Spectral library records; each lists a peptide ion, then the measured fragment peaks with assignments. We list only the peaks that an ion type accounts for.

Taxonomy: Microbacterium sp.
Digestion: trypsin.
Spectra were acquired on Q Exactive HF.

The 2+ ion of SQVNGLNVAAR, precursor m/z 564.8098
175.118;8 y1
188.103;3 a2
198.088;2 b2-H2O
199.071;9 b2-NH3
214.117;3 internal VN
216.098;100 b2
246.156;4 y2
315.167;10 b3
317.193;9 y3
416.262;3 y4
530.304;16 y5
643.388;3 y6
700.411;24 y7
797.426;7 y8-NH3
814.453;64 y8
896.496;7 y9-NH3
913.522;62 y9
Conf.: 0.99

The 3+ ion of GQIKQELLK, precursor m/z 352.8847
84.045;9 immonium E-H2O
84.081;37 immonium K-NH3
86.097;65 immonium L/I
129.102;100 y1-H2O
130.086;23 y1-NH3
147.112;45 y1
169.061;20 b2-NH3
186.087;11 b2
260.197;22 y2
630.384;8 y5
758.473;7 y6
Conf.: 0.99